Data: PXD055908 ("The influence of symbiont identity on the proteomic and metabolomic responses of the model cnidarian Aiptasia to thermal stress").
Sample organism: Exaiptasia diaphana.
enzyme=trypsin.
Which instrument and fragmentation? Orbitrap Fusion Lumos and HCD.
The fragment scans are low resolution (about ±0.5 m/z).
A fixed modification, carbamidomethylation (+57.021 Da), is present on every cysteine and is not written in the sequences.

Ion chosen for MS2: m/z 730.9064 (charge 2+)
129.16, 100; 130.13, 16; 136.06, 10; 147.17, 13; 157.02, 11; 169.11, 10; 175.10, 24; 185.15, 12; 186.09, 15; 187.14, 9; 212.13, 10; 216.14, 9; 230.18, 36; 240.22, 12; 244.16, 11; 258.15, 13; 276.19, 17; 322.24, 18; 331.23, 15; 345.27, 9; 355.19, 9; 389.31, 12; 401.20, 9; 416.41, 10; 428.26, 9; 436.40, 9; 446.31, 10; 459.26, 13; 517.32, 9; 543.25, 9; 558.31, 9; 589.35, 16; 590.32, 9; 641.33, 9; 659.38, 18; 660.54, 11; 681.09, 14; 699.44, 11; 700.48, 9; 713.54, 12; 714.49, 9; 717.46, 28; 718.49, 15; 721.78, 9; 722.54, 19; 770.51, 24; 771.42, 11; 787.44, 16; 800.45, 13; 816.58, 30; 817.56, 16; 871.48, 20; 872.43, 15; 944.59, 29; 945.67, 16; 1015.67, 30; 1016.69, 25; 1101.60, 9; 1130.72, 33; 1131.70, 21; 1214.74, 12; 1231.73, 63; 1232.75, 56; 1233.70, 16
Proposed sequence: TKTDAQVQSILTR
Assignment confidence: almost certain, 99%
Lower-ranked matches: -
Calculated mass: 1459.7995 Da
Precursor mass error: -0.8 ppm
Matched intensity: 46%
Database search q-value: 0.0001
Source protein: Band 7 domain-containing protein (A0A913Y6L4)
Protein positions: 239-251
Precursor neutral mass: 1459.798 Da
Stretches of unproven order: T1-K2, S9-I10
Annotation: 175.10 = y1 +R, 276.19 = y2 +T, 389.31 = y3 +L, 589.35 = y5 +SI, 717.46 = y6 +Q, 816.58 = y7 +V, 944.59 = y8 +Q, 1015.67 = y9 +A, 1130.72 = y10 +D, 1231.73 = y11 +T, 230.18 = b2 +TK, 331.23 = b3 +T, 446.31 = b4 +D, 517.32 = b5 +A, 258.15 = y2-H2O, 699.44 = y6-H2O, 212.13 = b2-H2O, 428.26 = b4-H2O, 718.49 = y6 13C, 817.56 = y7 13C, 945.67 = y8 13C, 1131.70 = y10 13C, 1232.75 = y11 13C